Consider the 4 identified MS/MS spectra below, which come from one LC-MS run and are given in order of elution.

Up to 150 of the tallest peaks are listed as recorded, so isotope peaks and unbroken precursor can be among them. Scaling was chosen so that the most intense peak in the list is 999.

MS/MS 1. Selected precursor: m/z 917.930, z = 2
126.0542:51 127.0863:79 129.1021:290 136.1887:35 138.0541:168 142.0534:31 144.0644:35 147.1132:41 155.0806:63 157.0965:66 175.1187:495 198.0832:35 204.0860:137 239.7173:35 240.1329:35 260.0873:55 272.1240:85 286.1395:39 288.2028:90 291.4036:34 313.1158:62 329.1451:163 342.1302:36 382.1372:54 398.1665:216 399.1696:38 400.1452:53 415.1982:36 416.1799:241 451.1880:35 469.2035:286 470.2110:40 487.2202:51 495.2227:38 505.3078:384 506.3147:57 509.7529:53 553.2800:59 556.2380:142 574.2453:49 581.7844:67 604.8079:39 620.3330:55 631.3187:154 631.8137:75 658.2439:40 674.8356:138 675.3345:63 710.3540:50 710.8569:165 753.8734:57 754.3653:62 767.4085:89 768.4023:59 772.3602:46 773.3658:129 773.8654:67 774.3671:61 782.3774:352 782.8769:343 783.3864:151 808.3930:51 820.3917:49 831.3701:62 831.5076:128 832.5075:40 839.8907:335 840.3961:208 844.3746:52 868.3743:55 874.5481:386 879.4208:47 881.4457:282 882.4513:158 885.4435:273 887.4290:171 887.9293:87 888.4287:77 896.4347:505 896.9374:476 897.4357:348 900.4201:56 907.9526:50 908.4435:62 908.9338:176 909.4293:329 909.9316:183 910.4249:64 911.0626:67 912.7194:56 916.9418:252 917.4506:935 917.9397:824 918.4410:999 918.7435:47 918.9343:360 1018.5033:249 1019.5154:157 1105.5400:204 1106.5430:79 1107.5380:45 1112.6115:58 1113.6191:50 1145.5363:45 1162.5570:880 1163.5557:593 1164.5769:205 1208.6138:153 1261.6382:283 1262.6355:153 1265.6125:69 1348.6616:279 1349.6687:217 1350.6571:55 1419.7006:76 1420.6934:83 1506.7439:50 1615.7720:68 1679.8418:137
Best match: [Carbamyl]-LDGSASVGSHNFDTTKR (prob. 90%)
Calculated monoisotopic mass: 1833.8606 Da
Intensity explained: 63%
Backbone bonds with an ion: 14 of 16
From protein: Collagen alpha-1(VI) chain (COL6A1, P12109)
Observed mass: 1833.845 Da
Order not shown by the fragments: T14-K16
Interpreted peaks: 918.4410 precursor++ isotope, 1162.5570 y10+, 917.9397 precursor++, 1163.5557 y10+ isotope, 175.1187 y1+, 505.3078 y4+, 918.9343 precursor++ 2nd isotope, 782.3774 y15++, 782.8769 y15++ isotope, 839.8907 y16++, 909.4293 precursor-NH3++, 129.1021 a1+, 469.2035 b5-H2O+, 1261.6382 y11+, 881.4457 y7+, 1348.6616 y12+, 1018.5033 y8+, 416.1799 b4+, 1349.6687 y12+ isotope, 398.1665 b4-H2O+, 840.3961 y16++ isotope, 1105.5400 y9+, 909.9316 precursor-NH3++ isotope, 908.9338 precursor-H2O++, 329.1451 b3+, 882.4513 y7+ isotope, 1019.5154 y8+ isotope, 631.3187 y11++, 1262.6355 y11+ isotope, 556.2380 b6-H2O+, 674.8356 y12++, 773.3658 y15-H2O++, 767.4085 y6+, 272.1240 b2+, 1420.6934 y13+ isotope, 1106.5430 y9+ isotope, 1419.7006 y13+, 581.7844 y10++, 773.8654 y15-H2O++ isotope, 157.0965 b1+, 675.3345 y12++ isotope, 831.3701 y16-NH3++, 774.3671 y15-H2O++ 2nd isotope, 553.2800 y9++, 506.3147 y4+ isotope, 753.8734 y14++, 620.3330 y5+, 260.0873 int DGS, 509.7529 y8++, 487.2202 b5+, 710.3540 y13++, 1506.7439 y14+, 574.2453 b6+, 1107.5380 y9+ 2nd isotope, 1145.5363 y10-NH3+, 470.2110 b5-H2O+ isotope, 399.1696 b4-H2O+ isotope

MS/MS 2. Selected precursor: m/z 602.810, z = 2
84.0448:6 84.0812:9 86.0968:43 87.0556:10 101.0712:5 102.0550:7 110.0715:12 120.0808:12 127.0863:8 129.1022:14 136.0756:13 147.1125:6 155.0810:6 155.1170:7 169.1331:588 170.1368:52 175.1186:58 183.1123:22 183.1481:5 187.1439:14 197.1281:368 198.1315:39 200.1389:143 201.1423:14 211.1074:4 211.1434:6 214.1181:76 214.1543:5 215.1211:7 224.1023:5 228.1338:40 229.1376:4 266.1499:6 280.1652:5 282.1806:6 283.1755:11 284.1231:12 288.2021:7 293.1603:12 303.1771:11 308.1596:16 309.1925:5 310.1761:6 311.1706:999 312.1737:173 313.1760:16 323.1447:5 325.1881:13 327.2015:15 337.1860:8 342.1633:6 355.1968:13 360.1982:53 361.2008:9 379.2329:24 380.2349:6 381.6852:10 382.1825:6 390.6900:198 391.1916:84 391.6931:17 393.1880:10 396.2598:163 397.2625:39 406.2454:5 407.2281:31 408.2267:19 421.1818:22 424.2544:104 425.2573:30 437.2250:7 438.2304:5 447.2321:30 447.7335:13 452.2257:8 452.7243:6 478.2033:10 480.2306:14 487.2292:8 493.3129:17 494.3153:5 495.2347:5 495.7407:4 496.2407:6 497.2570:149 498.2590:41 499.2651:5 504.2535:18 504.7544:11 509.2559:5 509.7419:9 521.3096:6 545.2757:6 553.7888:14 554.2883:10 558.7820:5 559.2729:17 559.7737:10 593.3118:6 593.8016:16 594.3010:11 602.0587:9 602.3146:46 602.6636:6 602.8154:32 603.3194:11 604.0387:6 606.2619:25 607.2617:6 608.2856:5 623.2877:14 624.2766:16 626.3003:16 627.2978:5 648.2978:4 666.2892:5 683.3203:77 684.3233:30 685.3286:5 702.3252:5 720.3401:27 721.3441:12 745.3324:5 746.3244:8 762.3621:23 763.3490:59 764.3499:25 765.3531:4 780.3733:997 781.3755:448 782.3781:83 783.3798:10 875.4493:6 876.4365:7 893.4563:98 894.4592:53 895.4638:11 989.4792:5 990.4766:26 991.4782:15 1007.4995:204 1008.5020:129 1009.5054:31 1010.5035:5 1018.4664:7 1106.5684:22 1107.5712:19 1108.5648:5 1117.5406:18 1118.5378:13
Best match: PVNLPGEHGQR at M+1 (prob. 90%)
Calculated monoisotopic mass: 1202.6156 Da
Intensity explained: 93%
Backbone bonds with an ion: 10 of 10
From protein: Fibronectin (FN1, P02751)
Observed mass: 1203.605 Da (M+1 peak)
Order not shown by the fragments: none
Interpreted peaks: 311.1706 b3+, 780.3733 y7+, 169.1331 a2+, 781.3755 y7+ isotope, 197.1281 b2+, 1007.4995 y9+, 390.6900 y7++, 312.1737 b3+ isotope, 396.2598 a4+, 497.2570 y4+, 200.1389 int NL-CO, 1008.5020 y9+ isotope, 424.2544 b4+, 893.4563 y8+, 391.1916 y7++ isotope, 782.3781 y7+ 2nd isotope, 683.3203 y6+, 214.1181 int VN, 763.3490 y7-NH3+, 175.1186 y1+, 894.4592 y8+ isotope, 360.1982 y3+, 170.1368 a2+ isotope, 602.3146 precursor++, 86.0968 L/I immonium, 498.2590 y4+ isotope, 228.1338 int NL, 397.2625 a4+ isotope, 198.1315 b2+ isotope, 602.8154 precursor++ isotope, 407.2281 b4-NH3+, 1009.5054 y9+ 2nd isotope, 684.3233 y6+ isotope, 447.2321 y8++, 425.2573 b4+ isotope, 990.4766 y9-NH3+, 606.2619 int PGEHGQ, 764.3499 y7-NH3+ isotope, 762.3621 y7-H2O+, 1106.5684 y10+, 421.1818 int PGEH, 1107.5712 y10+ isotope, 504.2535 y9++, 493.3129 a5+, 391.6931 y7++ 2nd isotope, 313.1760 b3+ 2nd isotope, 593.8016 precursor-NH3++, 626.3003 y5+, 327.2015 int VNL, 991.4782 y9-NH3+ isotope, 480.2306 y4-NH3+, 553.7888 y10++, 201.1423 int NL-CO isotope, 325.1881 int NLP, 447.7335 y8++ isotope, 284.1231 int PGE, 110.0715 H immonium, 293.1603 b3-H2O+, 303.1771 y2+, 594.3010 precursor-NH3++ isotope, 283.1755 a3+, 895.4638 y8+ 2nd isotope, 603.3194 precursor++ 2nd isotope, 504.7544 y9++ isotope, 381.6852 y7-H2O++, 783.3798 y7+ 3rd isotope, 554.2883 y10++ isotope, 87.0556 N immonium, 478.2033 int PGEHG, 361.2008 y3+ isotope, 127.0863 int PG-CO, 215.1211 int VN isotope, 102.0550 E immonium, 876.4365 y8-NH3+, 155.0810 int PG, 545.2757 y10-NH3++, 607.2617 int PGEHGQ isotope, 211.1434 int LP, 875.4493 y8-H2O+, 84.0448 E-H2O immonium, 342.1633 y6++, 521.3096 b5+, 593.3118 precursor-H2O++, 494.3153 a5+ isotope, 101.0712 Q immonium, 1108.5648 y10+ 2nd isotope, 183.1481 int LP-CO, 666.2892 y6-NH3+, 1010.5035 y9+ 3rd isotope, 627.2978 y5+ isotope, 685.3286 y6+ 2nd isotope, 608.2856 y5-H2O+, 323.1447 int HGQ, 406.2454 b4-H2O+, 499.2651 y4+ 2nd isotope, 229.1376 int NL isotope, 765.3531 y7-NH3+ 2nd isotope

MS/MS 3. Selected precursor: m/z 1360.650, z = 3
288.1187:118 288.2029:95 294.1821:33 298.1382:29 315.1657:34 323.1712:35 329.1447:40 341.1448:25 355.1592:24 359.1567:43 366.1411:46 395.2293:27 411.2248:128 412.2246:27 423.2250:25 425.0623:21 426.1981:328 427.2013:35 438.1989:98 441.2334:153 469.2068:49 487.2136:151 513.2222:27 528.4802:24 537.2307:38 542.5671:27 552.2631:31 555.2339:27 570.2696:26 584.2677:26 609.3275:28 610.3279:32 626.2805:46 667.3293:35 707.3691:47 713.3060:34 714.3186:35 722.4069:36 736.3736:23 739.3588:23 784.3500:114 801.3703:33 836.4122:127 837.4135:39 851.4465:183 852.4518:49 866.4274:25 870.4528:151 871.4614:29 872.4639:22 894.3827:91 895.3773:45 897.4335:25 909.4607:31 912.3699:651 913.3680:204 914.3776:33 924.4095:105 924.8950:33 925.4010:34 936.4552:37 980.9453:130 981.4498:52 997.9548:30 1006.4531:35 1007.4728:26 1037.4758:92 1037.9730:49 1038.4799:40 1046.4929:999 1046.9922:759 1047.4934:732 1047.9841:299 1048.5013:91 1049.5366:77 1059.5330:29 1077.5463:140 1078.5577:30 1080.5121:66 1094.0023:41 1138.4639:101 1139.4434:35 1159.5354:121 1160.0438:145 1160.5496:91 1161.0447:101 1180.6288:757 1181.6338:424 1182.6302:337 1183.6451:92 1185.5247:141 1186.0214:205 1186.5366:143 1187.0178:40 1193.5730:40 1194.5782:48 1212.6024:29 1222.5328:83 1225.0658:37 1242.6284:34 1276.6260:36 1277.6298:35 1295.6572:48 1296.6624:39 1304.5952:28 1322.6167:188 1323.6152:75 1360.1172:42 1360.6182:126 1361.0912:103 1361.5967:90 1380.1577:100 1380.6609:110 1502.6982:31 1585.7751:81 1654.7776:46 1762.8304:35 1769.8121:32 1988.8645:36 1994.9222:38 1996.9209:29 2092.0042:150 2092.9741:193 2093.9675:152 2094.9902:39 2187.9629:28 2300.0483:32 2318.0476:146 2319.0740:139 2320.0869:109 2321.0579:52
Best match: SAEAQPEAQPALEPTLEPEPPQDTEEDPGRPGAAEEALL (prob. 90%)
Calculated monoisotopic mass: 4078.9131 Da
Intensity explained: 56%
Backbone bonds with an ion: 17 of 38
From protein: Caveolae-associated protein 3 (CAVIN3, Q969G5)
Observed mass: 4078.928 Da
Order not shown by the fragments: A2-E3, Q9-L12, P14-E17, P18-E19, P21-Q22, T24-E26, P28-R30, P31-L39
Interpreted peaks: 1046.4929 y20++, 1046.9922 y20++ isotope, 1180.6288 y12+, 1047.4934 y20++ 2nd isotope, 1181.6338 y12+ isotope, 1182.6302 y12+ 2nd isotope, 426.1981 int EAQP, 1322.6167 b13+, 441.2334 int LEPT, 870.4528 y9+, 487.2136 b5+, 2092.0042 y20+, 2318.0476 y22+, 1160.0438 y22++ isotope, 411.2248 int PALE, 1159.5354 y22++, 288.1187 b3+, 784.3500 b8+, 1161.0447 y22++ 3rd isotope, 438.1989 int PPQD, 1037.4758 y20-H2O++, 894.3827 b9-H2O+, 1160.5496 y22++ 2nd isotope, 1323.6152 b13+ isotope, 469.2068 b5-H2O+, 1037.9730 y20-H2O++ isotope, 1194.5782 b12+ isotope, 1295.6572 y13+, 1654.7776 y16+, 359.1567 b4+, 1193.5730 b12+, 1038.4799 y20-H2O++ 2nd isotope, 329.1447 int EAQ, 1296.6624 y13+ isotope, 1994.9222 y19+, 1762.8304 b17+, 667.3293 int PTLEPE, 323.1712 int PPQ, 427.2013 int EAQP isotope, 713.3060 b7+, 1769.8121 y17+, 2300.0483 y22-H2O+, 1502.6982 b15-H2O+, 997.9548 y19++, 298.1382 int PEA, 871.4614 y9+ isotope, 1996.9209 y38++, 1304.5952 b13-H2O+, 412.2246 int PALE isotope, 584.2677 b6+, 341.1448 b4-H2O+, 355.1592 int QPE, 872.4639 y9+ 2nd isotope

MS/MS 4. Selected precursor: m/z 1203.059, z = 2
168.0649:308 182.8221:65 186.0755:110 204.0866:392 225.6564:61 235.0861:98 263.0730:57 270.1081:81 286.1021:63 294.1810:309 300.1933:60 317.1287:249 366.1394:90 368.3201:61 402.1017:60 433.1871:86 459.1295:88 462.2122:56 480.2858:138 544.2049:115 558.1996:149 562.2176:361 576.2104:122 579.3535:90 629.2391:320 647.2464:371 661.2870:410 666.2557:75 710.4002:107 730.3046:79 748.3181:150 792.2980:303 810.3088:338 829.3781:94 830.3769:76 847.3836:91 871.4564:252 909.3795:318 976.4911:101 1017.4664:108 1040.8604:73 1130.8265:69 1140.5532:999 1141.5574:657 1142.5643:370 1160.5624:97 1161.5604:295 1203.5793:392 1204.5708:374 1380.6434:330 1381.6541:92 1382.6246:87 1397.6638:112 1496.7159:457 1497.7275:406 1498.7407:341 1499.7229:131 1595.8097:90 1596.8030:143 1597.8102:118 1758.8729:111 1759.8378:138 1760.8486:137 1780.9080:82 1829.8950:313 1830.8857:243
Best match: DGSC[Carbamidomethyl]GVAYVVQEPGDYEVSVKF (prob. 90%)
Calculated monoisotopic mass: 2404.0893 Da
Intensity explained: 67%
Backbone bonds with an ion: 10 of 21
From protein: Filamin-A (FLNA, P21333)
Observed mass: 2404.103 Da
Order not shown by the fragments: D1-V6, Q11-E12, P13-D15, Y16-E17, S19-V20, K21-F22
Interpreted peaks: 1140.5532 y10+, 1141.5574 y10+ isotope, 1496.7159 y13+, 661.2870 int PGDYEV, 1497.7275 y13+ isotope, 647.2464 b7+, 1142.5643 y10+ 2nd isotope, 562.2176 int PGDYE, 1498.7407 y13+ 2nd isotope, 810.3088 b8+, 1380.6434 y12-NH3+, 629.2391 b7-H2O+, 909.3795 b9+, 1829.8950 y16+, 294.1810 y2+, 792.2980 b8-H2O+, 871.4564 y7+, 317.1287 int C[Carbamidomethyl]GV, 1830.8857 y16+ isotope, 558.1996 b6-H2O+, 1596.8030 y14+ isotope, 480.2858 y4+, 576.2104 b6+, 1597.8102 y14+ 2nd isotope, 1397.6638 y12+, 1758.8729 y15+, 1381.6541 y12-NH3+ isotope, 1595.8097 y14+, 579.3535 y5+, 459.1295 b5-H2O+, 270.1081 int PGD, 402.1017 b4-H2O+

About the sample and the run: Species sampled: Homo sapiens. Sample details: material: saphenous vein tissue; clinical group: normal saphenous vein; extract: 4 M guanidine hydrochloride extract. Acquired with HCD fragmentation.